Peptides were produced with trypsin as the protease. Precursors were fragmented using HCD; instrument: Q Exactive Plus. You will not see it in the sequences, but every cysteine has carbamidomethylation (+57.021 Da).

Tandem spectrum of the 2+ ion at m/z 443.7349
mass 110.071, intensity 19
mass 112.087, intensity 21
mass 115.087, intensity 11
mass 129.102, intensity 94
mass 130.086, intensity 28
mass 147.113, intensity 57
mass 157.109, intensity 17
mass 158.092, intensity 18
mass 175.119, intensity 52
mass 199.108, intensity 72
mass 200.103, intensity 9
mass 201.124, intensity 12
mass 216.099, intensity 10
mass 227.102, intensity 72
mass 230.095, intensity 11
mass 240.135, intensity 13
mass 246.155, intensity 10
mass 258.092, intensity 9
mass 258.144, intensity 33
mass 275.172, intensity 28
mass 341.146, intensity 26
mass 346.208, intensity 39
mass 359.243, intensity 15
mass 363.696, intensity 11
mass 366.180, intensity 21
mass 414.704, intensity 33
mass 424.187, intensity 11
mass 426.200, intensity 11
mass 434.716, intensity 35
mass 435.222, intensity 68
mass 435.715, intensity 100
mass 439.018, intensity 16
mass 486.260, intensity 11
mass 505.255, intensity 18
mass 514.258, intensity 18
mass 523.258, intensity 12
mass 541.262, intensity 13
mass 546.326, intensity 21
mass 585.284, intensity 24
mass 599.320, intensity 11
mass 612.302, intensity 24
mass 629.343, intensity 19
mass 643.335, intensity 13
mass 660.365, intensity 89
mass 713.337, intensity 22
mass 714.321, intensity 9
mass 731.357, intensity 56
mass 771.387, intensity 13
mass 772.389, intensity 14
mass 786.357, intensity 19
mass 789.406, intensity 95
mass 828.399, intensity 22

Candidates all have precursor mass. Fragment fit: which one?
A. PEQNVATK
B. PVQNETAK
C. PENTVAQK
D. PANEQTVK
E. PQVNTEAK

C

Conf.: 99%
Ion assignments:
y1-H2O 129.102
y1-NH3 130.086
y1 147.113
a2 199.108
internal AQ 200.103
internal TV 201.124
internal NT 216.099
b2 227.102
y2-NH3 258.144
y2 275.172
b3 341.146
y3 346.208
b4-H2O 424.187
precursor-NH3 2+ 435.222
b5-H2O 523.258
b5 541.262
y5 546.326
b6 612.302
y6-NH3 643.335
y6 660.365
y7-NH3 772.389
y7 789.406